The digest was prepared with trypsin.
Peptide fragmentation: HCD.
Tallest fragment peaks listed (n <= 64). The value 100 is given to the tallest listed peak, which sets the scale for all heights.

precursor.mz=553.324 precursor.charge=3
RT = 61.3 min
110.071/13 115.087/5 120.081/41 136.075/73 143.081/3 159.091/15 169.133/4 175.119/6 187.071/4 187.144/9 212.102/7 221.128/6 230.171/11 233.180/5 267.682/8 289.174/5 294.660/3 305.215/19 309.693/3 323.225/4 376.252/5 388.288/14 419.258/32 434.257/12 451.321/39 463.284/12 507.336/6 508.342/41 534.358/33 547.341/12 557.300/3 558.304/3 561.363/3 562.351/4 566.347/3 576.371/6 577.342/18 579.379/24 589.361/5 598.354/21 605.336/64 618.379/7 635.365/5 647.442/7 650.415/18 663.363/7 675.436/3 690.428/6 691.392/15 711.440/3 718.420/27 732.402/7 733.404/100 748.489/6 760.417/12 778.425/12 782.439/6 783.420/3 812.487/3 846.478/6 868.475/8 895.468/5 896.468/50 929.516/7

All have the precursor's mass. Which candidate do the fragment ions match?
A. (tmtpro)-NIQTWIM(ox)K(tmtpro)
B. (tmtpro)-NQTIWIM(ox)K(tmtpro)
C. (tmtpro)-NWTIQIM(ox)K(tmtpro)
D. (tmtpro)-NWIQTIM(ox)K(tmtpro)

D fits best. The b and y ions that match come to 4 for A, 4 for B, 5 for C and 8 for D.

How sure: 0.99
Peak annotations: immonium W 159.091; whole tag 305.215; b1 419.258; y1 451.321; y2-CH4SO 534.358; a2 577.342; y2 598.354; b2 605.336; y3-CH4SO 647.442; a3 690.428; y3 711.440; b3 718.420; y4-CH4SO 748.489; y4 812.487; b4 846.478; b5-H2O 929.516